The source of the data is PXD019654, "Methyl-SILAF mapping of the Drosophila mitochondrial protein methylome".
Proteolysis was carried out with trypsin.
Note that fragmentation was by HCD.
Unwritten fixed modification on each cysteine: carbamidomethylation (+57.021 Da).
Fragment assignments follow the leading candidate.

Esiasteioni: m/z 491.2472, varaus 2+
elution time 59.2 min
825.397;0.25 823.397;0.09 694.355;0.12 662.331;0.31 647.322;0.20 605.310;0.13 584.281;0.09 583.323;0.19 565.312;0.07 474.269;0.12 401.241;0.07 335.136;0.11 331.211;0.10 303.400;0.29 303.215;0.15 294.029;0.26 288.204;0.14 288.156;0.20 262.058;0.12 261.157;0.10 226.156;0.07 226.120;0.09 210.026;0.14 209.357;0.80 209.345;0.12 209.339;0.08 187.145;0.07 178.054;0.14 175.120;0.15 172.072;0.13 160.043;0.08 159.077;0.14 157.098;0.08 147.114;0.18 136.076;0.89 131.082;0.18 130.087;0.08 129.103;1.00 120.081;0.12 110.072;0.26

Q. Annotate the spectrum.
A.
m/z 147.11: y1 +K
m/z 474.27: y5
m/z 605.31: y6 +M
m/z 662.33: y7 +G
m/z 825.40: y8 +Y
m/z 157.10: b2 +GV
m/z 130.09: y1-NH3
m/z 129.10: a2
m/z 136.08: imm. Y

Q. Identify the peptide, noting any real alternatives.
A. GVYGMGQAAK, 0.99

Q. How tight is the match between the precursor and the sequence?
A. m/z (calc) = 491.2448; error = +5.0 ppm.